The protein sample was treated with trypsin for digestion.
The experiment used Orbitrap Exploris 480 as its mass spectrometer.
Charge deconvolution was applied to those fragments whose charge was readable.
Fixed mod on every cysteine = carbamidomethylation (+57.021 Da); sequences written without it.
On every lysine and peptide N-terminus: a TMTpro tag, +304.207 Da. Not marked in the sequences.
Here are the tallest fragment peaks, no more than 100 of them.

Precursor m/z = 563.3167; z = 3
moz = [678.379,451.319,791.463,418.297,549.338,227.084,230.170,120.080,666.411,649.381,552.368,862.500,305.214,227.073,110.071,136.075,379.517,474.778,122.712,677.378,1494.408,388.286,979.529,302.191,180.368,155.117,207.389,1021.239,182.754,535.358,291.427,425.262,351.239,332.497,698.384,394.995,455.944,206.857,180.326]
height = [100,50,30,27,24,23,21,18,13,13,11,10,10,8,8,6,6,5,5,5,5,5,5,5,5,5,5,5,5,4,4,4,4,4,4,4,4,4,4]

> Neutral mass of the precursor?
It is 1686.928 Da, since (m/z − 1.00728) × 3 gives that value.

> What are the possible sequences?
{"LMELACNTK": "firm"}

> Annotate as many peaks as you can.
ion	m/z
b(3)	678.379
y(1)	451.319
b(4)	791.463
b(1)	418.297
b(2)	549.338
y(3)	666.411
y(3)-NH3	649.381
y(2)	552.368
b(5)	862.500
whole tag	305.214

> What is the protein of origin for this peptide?
RAB GTPase activating protein 1 (Rabgap1, D3ZX42), residues 796 to 804; number of other genes with the same peptide: 1.

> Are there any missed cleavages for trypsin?
Zero missed sites.